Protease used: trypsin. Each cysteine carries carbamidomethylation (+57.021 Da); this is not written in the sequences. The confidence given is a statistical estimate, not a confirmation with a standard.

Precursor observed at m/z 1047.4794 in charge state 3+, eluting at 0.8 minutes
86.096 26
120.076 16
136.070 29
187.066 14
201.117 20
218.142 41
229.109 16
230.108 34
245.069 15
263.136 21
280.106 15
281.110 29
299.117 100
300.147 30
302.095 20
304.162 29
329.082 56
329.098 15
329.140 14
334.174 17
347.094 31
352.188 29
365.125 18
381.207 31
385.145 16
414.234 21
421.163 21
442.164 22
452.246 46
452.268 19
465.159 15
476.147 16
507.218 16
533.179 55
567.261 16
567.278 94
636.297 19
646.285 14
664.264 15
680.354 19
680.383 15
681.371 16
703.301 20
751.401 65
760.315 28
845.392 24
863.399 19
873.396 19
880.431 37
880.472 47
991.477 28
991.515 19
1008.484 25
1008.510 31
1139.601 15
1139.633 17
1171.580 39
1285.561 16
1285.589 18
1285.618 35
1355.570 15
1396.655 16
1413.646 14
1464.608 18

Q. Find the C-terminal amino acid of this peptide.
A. Lysine, K.

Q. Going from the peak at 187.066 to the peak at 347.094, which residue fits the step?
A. Between the peaks lies a gap of 160.028, matching cysteine (C) with carbamidomethylation, for which the residue mass is 160.031.

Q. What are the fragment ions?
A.
mz,ion
218.142,y_2 +AK
381.207,y_3 +Y
452.246,y_4 +A
567.278,y_5 +D
680.354,y_6 +I
751.401,y_7 +A
880.431,y_8 +E
1008.510,y_9 +Q
1171.580,y_10 +Y
1285.618,y_11 +N
1413.646,y_12 +Q
187.066,b_2 +EG
347.094,b_3 +C
664.264,b_6 +FGL
1355.570,b_13
201.117,y_2-NH3
863.399,y_8-NH3
991.477,y_9-NH3
1396.655,y_12-NH3
329.098,b_3-H2O
476.147,b_4-H2O
533.179,b_5-H2O
646.285,b_6-H2O
703.301,b_7-H2O
760.315,b_8-H2O
873.396,b_9-H2O
230.108,internal TQ
300.147,internal EGL
302.095,internal DEG
329.140,internal QEA
334.174,internal GLY
365.125,internal GCF
421.163,internal YQE
465.159,internal YDEG
507.218,internal TQNY
86.096,imm. L/I

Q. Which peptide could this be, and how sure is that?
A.
* EGCFGLGGLYDEGLGTTQNYQEAIDAYAK | almost certain, 99%

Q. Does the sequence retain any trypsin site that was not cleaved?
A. None were missed.